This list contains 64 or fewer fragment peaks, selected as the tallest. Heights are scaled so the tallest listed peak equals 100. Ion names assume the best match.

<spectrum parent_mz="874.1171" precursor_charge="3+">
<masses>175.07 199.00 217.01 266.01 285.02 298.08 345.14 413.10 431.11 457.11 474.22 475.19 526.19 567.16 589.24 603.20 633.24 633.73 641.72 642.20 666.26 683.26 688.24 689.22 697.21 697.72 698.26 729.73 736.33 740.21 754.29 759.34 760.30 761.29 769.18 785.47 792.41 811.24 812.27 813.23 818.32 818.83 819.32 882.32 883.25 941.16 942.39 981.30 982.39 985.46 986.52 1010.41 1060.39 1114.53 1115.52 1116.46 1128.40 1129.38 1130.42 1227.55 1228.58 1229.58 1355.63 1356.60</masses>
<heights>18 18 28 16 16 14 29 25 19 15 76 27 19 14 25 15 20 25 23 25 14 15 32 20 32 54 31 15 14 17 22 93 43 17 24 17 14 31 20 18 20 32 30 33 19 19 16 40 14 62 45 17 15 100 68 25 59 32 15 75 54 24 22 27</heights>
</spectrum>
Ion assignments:
- y1, 175.07
- y3, 345.14
- y4, 474.22
- y5, 589.24
- y6, 688.24
- y7, 759.34
- y9, 985.46
- y10, 1114.53
- y11, 1227.55
- y12, 1355.63
- y17 2+, 941.16
- y19 2+, 1060.39
- y21 3+, 769.18
- b2, 217.01
- b4, 431.11
- b6, 603.20
- b7, 740.21
- b8, 811.24
- b9, 882.32
- b10, 981.30
- b11, 1128.40
- b12 2+, 633.73
- b13 2+, 697.72
- b14 2+, 754.29
- b15 2+, 818.83
- y4-NH3, 457.11
- b2-H2O, 199.00
- b3-H2O, 298.08
- b4-H2O, 413.10
- y4 iso1, 475.19
- y7 iso1, 760.30
- b8 iso1, 812.27
- b9 iso1, 883.25
- b10 iso1, 982.39
- y9 iso1, 986.52
- y10 iso1, 1115.52
- b11 iso1, 1129.38
- y11 iso1, 1228.58
Rank 1: DTVDATHAAVFHQIELLAVDEGLR
Conf.: high
Next best: none
Chemical formula: C115H182N32O38
Precursor error: +0.1 ppm
Intensity explained: 73%
Cleavages seen: 20 of 23
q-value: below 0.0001
Protein match: Phenylalanine--tRNA ligase alpha subunit (pheS, Q10YV2)
Location: 203-226
Taxon: Trichodesmium erythraeum
Residues whose order the peaks leave open: D1-T2, G22-L23

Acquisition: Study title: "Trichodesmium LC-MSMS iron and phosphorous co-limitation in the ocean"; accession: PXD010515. The biological source of the sample is Trichodesmium erythraeum IMS101. Conditions of this sample: strain: IMS101. The proteins had been digested by trypsin. Measurements were performed with Orbitrap Fusion as the instrument. Low-resolution MS/MS; allow 0.5 m/z on fragment masses.